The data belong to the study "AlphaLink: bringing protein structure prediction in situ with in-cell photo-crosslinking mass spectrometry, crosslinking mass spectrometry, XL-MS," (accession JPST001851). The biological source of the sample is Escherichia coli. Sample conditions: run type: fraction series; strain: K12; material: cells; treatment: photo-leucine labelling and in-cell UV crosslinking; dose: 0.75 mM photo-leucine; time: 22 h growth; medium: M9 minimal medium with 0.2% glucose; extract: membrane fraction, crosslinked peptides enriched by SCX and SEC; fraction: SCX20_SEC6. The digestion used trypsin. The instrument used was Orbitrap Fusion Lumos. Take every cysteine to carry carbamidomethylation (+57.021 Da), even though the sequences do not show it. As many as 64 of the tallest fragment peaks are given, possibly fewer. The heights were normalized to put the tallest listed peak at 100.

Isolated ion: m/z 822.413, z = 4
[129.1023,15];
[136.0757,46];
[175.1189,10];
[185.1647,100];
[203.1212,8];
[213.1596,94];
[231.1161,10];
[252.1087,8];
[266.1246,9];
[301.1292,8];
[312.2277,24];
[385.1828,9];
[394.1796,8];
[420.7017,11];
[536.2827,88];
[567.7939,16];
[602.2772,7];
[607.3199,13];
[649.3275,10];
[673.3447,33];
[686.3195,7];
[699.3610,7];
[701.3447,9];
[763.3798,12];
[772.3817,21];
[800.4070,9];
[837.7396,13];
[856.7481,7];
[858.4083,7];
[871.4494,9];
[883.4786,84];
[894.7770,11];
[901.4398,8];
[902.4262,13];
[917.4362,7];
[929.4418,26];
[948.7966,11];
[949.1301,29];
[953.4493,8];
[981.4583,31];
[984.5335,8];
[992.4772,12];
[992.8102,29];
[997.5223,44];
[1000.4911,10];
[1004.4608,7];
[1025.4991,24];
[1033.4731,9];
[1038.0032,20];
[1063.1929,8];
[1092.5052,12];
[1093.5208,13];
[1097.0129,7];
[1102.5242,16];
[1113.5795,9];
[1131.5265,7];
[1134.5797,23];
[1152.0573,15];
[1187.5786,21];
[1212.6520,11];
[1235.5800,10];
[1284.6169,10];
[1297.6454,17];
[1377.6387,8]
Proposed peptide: VLVMYLGHAVELGTYDEVYHNPLHPYTR
Match confidence: 0.99
Observed mass: 3285.623 Da
Residues the ladder does not order: Y5-L6, G13-T14, Y15-D16, E17-V18, P22-L23, P25-T27
Peak assignments:
136.0757,imm Y
175.1189,y1
185.1647,a2
203.1212,internal VM-CO
213.1596,b2
231.1161,internal VM
252.1087,internal HN
266.1246,internal GHA
301.1292,internal YH
312.2277,b3
394.1796,internal VMY
536.2827,y4
567.7939,y9++
649.3275,y10++
673.3447,y5
763.3798,y12++
837.7396,y21+++
856.7481,y22+++
883.4786,y7
902.4262,y14++
948.7966,y24+++
949.1301,y24+++ isotope
981.4583,y16++
984.5335,b9
992.4772,y25+++
992.8102,y25+++ isotope
997.5223,y8
1025.4991,y26+++
1038.0032,y17++
1063.1929,y27+++
1093.5208,y18-H2O++
1102.5242,y18++
1134.5797,y9
1152.0573,y19++
1187.5786,y20++
1212.6520,b11
1284.6169,y22++
1297.6454,y10